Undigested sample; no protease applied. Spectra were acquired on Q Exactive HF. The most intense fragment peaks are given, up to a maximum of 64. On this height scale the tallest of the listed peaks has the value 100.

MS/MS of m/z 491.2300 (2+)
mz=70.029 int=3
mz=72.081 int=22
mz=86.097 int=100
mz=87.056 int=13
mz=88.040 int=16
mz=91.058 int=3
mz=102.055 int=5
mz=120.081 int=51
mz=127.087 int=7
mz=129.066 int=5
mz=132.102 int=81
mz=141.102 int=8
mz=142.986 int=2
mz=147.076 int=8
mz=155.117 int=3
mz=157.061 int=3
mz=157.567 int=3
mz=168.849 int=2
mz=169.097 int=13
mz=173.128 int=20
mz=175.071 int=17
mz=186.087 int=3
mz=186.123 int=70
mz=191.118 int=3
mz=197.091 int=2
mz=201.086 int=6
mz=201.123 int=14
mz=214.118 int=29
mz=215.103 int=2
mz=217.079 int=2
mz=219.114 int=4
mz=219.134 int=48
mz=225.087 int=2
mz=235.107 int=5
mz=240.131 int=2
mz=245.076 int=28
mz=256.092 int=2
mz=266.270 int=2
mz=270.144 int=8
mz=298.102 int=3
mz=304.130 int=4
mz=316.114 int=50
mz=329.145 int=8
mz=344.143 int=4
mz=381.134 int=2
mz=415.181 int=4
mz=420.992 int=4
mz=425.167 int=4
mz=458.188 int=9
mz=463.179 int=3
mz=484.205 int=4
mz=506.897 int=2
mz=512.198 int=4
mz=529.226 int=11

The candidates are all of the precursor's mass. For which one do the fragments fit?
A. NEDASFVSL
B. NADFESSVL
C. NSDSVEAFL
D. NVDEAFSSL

Option: D; peptide: NVDEAFSSL. Matched fragment ions of the b and y series: 2 for A, 2 for B, 1 for C and 6 for D.

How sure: 99%
Marked peaks:
mz,ion
72.081,imm V
86.097,imm L/I
87.056,a1
88.040,imm D
102.055,imm E
120.081,imm F
132.102,y1
147.076,internal SS-CO
157.061,internal SS-H2O
175.071,internal SS
186.123,a2
191.118,internal AF-CO
197.091,b2-NH3
201.086,internal EA
201.123,y2-H2O
214.118,b2
215.103,internal VD
219.114,internal AF
219.134,y2
235.107,internal FS
245.076,internal DE
298.102,internal DEA-H2O
316.114,internal DEA
329.145,b3
344.143,internal VDE
415.181,internal VDEA
458.188,b4
463.179,internal DEAF
512.198,b5-NH3
529.226,b5